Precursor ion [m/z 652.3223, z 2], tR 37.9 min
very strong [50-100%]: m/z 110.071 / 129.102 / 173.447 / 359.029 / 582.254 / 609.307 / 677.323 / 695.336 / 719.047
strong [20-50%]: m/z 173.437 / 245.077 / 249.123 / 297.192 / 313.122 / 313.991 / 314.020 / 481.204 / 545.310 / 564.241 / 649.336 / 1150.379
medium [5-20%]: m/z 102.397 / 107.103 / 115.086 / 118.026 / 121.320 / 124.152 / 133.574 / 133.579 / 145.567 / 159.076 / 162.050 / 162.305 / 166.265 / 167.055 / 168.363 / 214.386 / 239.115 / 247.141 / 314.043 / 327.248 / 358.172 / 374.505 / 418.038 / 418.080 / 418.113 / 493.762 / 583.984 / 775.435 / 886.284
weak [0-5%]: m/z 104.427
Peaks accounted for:
313.122: y2 +M[+15.9949]F
609.307: y5 +PAK
245.077: b2 +DE
481.204: b4 +VH
582.254: b5 +T
695.336: b6 +I
249.123: y2-CH4SO
545.310: y5-CH4SO
564.241: b5-H2O
677.323: b6-H2O
297.192: int PAK
110.071: imm. H
Match: DEVHTIPAKM[+15.9949]F
Match confidence: 0.99
Mods: oxidation on M10
Formula: C58H90N14O18S
Mass error: +1.7 ppm
Share of listed intensity explained: 46%
Bonds covered: 5 of 10
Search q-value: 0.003

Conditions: This sample is of Homo sapiens origin. Take into account that no protease digestion was applied to these peptides. Instrument: Orbitrap Fusion.